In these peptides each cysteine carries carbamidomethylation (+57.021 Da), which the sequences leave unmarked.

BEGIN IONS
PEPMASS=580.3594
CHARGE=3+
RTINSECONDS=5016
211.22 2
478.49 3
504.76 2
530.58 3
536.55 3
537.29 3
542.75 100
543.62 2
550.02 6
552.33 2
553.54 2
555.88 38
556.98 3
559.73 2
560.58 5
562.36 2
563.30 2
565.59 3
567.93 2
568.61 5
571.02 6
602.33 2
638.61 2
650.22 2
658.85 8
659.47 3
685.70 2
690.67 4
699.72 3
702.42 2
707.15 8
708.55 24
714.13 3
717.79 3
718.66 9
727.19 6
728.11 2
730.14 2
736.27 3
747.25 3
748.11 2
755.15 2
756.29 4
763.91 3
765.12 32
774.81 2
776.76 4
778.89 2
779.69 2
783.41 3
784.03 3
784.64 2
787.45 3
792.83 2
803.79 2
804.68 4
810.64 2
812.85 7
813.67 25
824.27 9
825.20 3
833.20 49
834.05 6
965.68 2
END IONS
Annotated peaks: 542.75 [y15 3+]; 765.12 [y14 2+]; 813.67 [y15 2+]; 708.55 [y13 2+]; 658.85 [y12 2+]; 478.49 [y4]; 537.29 [b5]; 211.22 [b2]; 965.68 [y9]
Match: IPIVNTK[Label:13C(6)15N(2)]GESTIPLIK[Label:13C(6)15N(2)]
ID confidence: 99%
Formula: C67[13C]12H139N15[15N]4O23; Mass error: -0.7 ppm; Explained intensity: 43%; Protein's organism: Staphylococcus aureus; Precursor neutral mass: 1738.056 Da

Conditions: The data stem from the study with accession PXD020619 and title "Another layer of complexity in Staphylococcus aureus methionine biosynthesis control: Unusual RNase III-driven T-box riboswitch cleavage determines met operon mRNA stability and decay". Origin (species): Staphylococcus aureus subsp. aureus str. Newman. Cleaved with trypsin. Tandem mass spectra were obtained by CID. Fragment tolerance: 0.5 m/z.